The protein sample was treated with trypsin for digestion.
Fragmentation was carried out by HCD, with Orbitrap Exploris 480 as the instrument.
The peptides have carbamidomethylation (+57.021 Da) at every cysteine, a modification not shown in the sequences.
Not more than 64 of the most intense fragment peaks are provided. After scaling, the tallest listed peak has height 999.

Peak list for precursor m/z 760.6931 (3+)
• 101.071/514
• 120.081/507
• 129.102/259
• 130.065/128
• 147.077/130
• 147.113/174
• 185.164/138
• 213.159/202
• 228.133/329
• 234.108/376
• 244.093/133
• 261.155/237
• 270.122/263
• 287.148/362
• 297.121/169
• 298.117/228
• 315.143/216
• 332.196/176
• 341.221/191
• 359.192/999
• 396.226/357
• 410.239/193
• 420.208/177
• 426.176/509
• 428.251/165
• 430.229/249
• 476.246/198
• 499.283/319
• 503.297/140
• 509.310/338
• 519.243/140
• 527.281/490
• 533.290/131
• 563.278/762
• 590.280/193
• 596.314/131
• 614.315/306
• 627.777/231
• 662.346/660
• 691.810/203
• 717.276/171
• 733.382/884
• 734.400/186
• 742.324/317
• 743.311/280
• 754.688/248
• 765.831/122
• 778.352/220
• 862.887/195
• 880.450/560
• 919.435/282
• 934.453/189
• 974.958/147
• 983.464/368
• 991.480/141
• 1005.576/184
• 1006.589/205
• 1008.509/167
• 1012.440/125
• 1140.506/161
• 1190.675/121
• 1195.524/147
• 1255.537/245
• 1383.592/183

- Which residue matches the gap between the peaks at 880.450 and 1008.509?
  Subtraction gives 128.059, which matches the residue mass of glutamine (Q) (128.059).

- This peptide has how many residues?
  19 residues in total.

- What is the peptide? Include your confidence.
    QWQLSRDDQDQFAVSSQNK - 0.99

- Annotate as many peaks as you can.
  a1 at 101.071, immonium F at 120.081, y1-H2O at 129.102, y1 at 147.113, internal DQ at 244.093, y2 at 261.155, a2 at 287.148, b2-NH3 at 298.117, b2 at 315.143, b3-NH3 at 426.176, y4 at 476.246, y5 at 563.278, b10-H2O++ at 627.777, y6 at 662.346, b11-H2O++ at 691.810, y7 at 733.382, precursor-H2O+++ at 754.688, b12-NH3++ at 765.831, y15++ at 862.887, y8 at 880.450, y16++ at 919.435, y17-NH3++ at 974.958, y17++ at 983.464, y9-NH3 at 991.480, y9 at 1008.509, b8-NH3 at 1012.440, b9-NH3 at 1140.506, b10-NH3 at 1255.537, b11-NH3 at 1383.592

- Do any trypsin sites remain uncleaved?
  1 (after R6).

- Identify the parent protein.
  Beta-ketothiolase (phaA, Q1MAD4, Rhizobium johnstonii), residues 168 to 186 (shared; other genes: 9).

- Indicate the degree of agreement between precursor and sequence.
  A theoretical m/z of 760.6928 puts the error at +0.3 ppm.

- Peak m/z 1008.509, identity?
  m/z 1008.509 is assigned as y9, that is, the last 9 residues (QFAVSSQNK), charge 1+.